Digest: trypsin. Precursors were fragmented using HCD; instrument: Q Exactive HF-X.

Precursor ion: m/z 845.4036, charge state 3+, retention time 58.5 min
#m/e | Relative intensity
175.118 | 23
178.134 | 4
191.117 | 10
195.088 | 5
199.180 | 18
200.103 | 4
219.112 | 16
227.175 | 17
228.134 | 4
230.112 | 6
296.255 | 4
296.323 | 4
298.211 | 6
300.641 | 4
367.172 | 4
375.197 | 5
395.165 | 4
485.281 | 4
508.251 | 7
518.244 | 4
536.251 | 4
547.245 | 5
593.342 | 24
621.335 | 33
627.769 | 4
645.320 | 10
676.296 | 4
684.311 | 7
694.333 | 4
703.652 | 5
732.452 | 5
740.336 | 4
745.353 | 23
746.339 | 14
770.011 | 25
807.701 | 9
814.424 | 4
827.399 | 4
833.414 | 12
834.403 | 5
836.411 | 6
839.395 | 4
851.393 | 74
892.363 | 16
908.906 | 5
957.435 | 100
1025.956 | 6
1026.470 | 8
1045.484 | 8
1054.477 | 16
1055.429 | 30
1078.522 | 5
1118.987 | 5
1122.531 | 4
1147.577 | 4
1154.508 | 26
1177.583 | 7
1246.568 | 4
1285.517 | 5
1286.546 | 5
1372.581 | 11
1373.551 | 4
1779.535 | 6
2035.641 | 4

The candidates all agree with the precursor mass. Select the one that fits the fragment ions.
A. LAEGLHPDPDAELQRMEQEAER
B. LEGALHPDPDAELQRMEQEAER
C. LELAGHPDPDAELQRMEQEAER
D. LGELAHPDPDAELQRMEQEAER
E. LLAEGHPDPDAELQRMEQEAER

It's E: LLAEGHPDPDAELQRMEQEAER. Compare the matched b and y ions: 11 for A, 11 for B, 12 for C, 11 for D and 16 for E.

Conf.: high, 99%
Fragment ions: y1 at 175.12, GH internal at 195.09, a2 at 199.18, b2 at 227.18, b3 at 298.21, y3 at 375.20, AEGH internal at 395.17, a6 at 593.34, b6 at 621.34, y10 2+ at 645.32, y12 2+ at 745.35, y20 3+ at 770.01, y21 3+ at 807.70, b8 at 833.41, prec-H2O 3+ at 839.40, y14 2+ at 851.39, y15 2+ at 908.91, y16 2+ at 957.44, y17 2+ at 1025.96, b10 at 1045.48, y18 2+ at 1054.48, y19 2+ at 1118.99, y20 2+ at 1154.51